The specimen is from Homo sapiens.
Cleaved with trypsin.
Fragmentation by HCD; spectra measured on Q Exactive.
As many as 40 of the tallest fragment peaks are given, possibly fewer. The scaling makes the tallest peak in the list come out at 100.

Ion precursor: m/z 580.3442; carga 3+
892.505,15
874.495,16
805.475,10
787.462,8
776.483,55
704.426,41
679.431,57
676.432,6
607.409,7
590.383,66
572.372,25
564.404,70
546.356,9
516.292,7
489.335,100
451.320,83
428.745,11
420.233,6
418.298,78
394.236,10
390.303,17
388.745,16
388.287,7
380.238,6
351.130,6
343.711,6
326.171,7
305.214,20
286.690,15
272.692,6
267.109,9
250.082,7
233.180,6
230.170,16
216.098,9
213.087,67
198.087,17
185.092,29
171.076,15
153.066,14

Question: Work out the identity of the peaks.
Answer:
m/z 489.335: b2
m/z 451.320: y1
m/z 418.298: b1
m/z 564.404: y2
m/z 213.087: int. PD
m/z 590.383: b3
m/z 679.431: y3
m/z 776.483: y4
m/z 704.426: b4
m/z 185.092: int. PD-CO
m/z 572.372: b3-H2O
m/z 305.214: intact tag
m/z 390.303: a1
m/z 198.087: int. TN-H2O
m/z 388.745: y4++
m/z 874.495: b6-H2O
m/z 892.505: b6
m/z 805.475: b5
m/z 216.098: int. TN
m/z 787.462: b5-H2O
m/z 326.171: int. PDL
m/z 676.432: a4

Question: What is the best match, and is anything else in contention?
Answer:
- [TMTpro]-LATNTSAPDLK[TMTpro] (prob. 0.99)

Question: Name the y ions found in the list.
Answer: y1, y2, y3 and y4.

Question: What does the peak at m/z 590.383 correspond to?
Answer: m/z 590.383 is due to b3, that is, the first 3 residues (LAT), charge 1+.

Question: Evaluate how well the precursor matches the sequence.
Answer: Error -0.8 ppm vs. calculated m/z 580.3447.